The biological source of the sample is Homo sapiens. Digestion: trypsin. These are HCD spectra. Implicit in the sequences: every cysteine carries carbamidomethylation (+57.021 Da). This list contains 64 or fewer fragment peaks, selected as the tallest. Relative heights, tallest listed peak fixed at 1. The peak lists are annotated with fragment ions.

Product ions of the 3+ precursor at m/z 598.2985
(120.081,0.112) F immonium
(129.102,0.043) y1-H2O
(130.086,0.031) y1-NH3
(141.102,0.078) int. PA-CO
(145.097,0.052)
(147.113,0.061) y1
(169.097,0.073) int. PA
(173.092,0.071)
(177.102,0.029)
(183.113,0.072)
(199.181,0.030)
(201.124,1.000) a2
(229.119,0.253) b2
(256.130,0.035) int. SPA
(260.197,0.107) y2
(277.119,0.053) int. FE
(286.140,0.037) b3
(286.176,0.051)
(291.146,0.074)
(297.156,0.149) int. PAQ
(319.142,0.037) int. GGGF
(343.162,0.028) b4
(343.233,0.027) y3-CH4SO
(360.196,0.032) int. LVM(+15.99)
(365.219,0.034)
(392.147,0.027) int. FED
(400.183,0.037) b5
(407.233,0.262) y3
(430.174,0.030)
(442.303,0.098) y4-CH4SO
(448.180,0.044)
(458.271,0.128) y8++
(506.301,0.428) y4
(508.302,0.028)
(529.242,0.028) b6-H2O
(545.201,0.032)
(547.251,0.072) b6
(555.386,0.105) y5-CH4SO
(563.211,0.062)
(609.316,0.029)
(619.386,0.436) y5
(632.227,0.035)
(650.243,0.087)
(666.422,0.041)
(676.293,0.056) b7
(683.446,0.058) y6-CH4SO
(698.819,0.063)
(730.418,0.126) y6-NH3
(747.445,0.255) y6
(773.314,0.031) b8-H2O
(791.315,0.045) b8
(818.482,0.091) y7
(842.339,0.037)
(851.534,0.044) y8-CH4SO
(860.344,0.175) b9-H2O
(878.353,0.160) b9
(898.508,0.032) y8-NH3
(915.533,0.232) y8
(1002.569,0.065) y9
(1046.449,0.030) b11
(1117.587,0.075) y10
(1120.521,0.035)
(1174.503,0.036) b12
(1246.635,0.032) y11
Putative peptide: DLGGGFEDSPAQLVM(+15.99)LK
Certainty: 99%
PTMs: oxidation on M15
Molecular formula: C78H125N19O27S
Theoretical neutral mass: 1791.8713 Da
Intensity explained: 85%
Source protein: Leucine-rich repeat-containing protein 31 (LRRC31, Q6UY01)
Precursor neutral mass: 1791.874 Da
Order taken from the database: D1-L2